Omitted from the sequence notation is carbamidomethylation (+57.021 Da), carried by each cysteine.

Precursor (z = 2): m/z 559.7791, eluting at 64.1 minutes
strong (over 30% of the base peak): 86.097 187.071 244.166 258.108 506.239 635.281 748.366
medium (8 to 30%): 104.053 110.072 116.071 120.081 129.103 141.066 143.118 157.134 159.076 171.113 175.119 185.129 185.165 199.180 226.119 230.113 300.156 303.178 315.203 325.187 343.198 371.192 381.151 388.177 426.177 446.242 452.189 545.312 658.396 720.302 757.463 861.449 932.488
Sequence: ADALIEAMER [firm, 99%]
Molecular formula: C46H79N13O17S; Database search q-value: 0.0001; Protein: Sulfur carrier protein FdhD (fdhD, A0ABX6EFF8); Location: 138-147; Stretches of unproven order: A1-D2, A7-E9
Ions assigned: 258.108 [b3], 748.366 [y6], 635.281 [y5], 86.097 [imm L/I], 187.071 [b2], 506.239 [y4], 104.053 [imm M], 861.449 [y7], 175.119 [y1], 371.192 [b4], 343.198 [a4], 157.134 [internal AL-CO], 932.488 [y8], 185.129 [internal AL], 300.156 [internal DAL], 159.076 [a2], 230.113 [a3]

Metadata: Source species: Methylocystis hydrogenophila. Sample conditions: strain: SC2; material: cells. Digestion enzyme: trypsin. Instrument for these spectra: Q Exactive.